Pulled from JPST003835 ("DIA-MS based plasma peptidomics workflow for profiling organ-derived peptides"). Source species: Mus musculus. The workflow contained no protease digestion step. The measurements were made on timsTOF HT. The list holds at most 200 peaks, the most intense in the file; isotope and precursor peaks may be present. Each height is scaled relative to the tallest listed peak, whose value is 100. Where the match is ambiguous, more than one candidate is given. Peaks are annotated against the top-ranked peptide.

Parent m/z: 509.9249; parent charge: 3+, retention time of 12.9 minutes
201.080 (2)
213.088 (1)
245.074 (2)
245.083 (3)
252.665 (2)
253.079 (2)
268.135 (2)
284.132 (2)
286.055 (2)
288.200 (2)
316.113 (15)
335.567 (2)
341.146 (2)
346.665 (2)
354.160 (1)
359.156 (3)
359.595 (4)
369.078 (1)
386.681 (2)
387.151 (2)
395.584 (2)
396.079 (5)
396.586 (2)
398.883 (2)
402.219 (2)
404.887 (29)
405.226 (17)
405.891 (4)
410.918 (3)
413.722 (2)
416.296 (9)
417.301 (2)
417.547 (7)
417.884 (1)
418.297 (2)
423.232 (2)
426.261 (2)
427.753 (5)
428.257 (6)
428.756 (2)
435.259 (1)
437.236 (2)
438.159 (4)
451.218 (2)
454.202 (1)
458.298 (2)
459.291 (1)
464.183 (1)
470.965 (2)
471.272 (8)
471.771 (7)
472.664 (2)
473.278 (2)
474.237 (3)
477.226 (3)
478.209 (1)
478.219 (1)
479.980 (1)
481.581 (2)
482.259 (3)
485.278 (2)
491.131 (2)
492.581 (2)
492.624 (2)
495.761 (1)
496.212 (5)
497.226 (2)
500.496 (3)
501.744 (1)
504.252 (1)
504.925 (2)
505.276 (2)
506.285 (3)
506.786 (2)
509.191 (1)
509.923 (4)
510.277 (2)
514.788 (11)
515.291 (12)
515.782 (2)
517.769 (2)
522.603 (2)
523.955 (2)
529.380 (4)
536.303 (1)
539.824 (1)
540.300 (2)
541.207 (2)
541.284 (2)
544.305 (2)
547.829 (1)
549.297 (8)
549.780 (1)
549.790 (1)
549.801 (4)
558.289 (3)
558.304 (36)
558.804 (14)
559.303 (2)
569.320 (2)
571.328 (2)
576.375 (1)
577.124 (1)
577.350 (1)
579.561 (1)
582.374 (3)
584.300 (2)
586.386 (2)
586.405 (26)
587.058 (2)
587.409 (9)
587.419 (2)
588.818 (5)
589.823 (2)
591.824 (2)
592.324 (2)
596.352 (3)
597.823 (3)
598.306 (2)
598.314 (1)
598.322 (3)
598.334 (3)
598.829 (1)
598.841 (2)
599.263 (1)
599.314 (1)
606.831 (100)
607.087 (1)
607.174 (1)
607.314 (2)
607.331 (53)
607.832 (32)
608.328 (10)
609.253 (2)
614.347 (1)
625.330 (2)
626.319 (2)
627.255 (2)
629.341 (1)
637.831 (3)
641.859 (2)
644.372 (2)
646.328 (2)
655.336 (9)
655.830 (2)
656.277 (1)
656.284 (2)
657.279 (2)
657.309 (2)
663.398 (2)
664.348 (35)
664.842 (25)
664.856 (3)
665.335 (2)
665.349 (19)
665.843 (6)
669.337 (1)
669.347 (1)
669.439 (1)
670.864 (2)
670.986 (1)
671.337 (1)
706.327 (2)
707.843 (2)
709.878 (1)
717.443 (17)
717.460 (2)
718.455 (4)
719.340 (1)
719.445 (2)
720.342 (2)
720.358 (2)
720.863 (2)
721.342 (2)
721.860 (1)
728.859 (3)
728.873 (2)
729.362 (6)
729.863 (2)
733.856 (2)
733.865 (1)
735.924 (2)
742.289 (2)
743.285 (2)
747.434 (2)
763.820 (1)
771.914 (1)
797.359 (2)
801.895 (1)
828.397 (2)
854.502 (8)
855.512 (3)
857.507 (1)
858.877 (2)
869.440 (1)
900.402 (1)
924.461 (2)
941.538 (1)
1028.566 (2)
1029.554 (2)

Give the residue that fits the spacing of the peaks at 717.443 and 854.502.
The gap is 137.059, which matches histidine (H), residue mass 137.059.

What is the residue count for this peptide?
14 residues long.

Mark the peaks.
288.200 is y2 | 416.296 is y3 | 529.380 is y4 | 586.405 is y5 | 717.443 is y6 | 854.502 is y7 | 427.753 is y7++ | 941.538 is y8 | 471.272 is y8++ | 1028.566 is y9 | 514.788 is y9++ | 558.304 is y10++ | 606.831 is y11++ | 404.887 is y11+++ | 664.348 is y12++ | 728.859 is y13++ | 316.113 is b3 | 549.297 is y10-H2O++ | 549.790 is y10-NH3++ | 597.823 is y11-H2O++ | 598.322 is y11-NH3++ | 655.336 is y12-H2O++ | 720.358 is y13-NH3++ | 504.252 is precursor-NH3+++ | 509.923 is precursor+++ | 213.088 is internal-DP | 245.074 is internal-ED | 359.156 is internal-PSSS | 387.151 is internal-DPSS | 496.212 is internal-PSSSH | 627.255 is internal-PSSSHM | 405.226 is y11+++ isotope | 417.301 is y3 isotope | 471.771 is y8++ isotope | 515.291 is y9++ isotope | 549.801 is y10-H2O++ isotope | 558.804 is y10++ isotope | 559.303 is y10++ 2nd isotope | 587.409 is y5 isotope | 598.829 is y11-NH3++ isotope | 720.863 is y13-NH3++ isotope | 855.512 is y7 isotope

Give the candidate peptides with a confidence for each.
AEDPSSSHMGIKIR [0.99]